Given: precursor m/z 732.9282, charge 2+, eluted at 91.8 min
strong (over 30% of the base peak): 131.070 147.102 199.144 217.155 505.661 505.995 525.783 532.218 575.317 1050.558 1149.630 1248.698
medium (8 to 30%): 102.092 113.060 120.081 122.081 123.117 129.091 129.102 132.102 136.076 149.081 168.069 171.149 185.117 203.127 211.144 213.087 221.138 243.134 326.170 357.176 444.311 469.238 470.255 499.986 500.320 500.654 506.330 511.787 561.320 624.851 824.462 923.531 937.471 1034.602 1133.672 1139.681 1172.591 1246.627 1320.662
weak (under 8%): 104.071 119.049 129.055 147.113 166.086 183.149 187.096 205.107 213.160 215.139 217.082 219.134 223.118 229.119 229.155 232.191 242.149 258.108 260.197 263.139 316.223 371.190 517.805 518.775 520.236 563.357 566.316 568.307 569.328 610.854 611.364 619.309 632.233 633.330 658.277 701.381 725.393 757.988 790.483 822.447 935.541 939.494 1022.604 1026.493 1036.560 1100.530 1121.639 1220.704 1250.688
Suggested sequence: DPLPGRSDVLVVVV
Estimated confidence: good
Monoisotopic mass: 1463.8348 Da; Precursor mass error: +4.8 ppm; Matched intensity: 37%; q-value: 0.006; Protein match: ADP-ribosylation factor-binding protein GGA1 (GGA1, Q9UJY5); Residues: 532-545; Neutral mass: 1463.842 Da
Ions assigned: y2-18 (199.144), b2 (213.087), y2 (217.155), y3 (316.223), b3 (326.170), b9^2 (469.238), b10^2 (525.783), b11-18^2 (566.316), b11^2 (575.317), b12^2 (624.851), b9 (937.471), b10 (1050.558), a11 (1121.639), y11 (1139.681), b11 (1149.630), a12 (1220.704), b12 (1248.698)

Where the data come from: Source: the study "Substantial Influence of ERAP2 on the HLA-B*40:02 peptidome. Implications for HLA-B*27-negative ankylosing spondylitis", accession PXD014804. Sample origin: Homo sapiens. Recorded for this sample: strain: HMy2.C1R transfected with HLA-B*40:02; material: B lymphoblastoid cells; extract: HLA class I-bound peptides (W6/32 immunoaffinity, acid elution). Enzyme: none (no digestion step). Fragmentation: HCD; instrument: Q Exactive.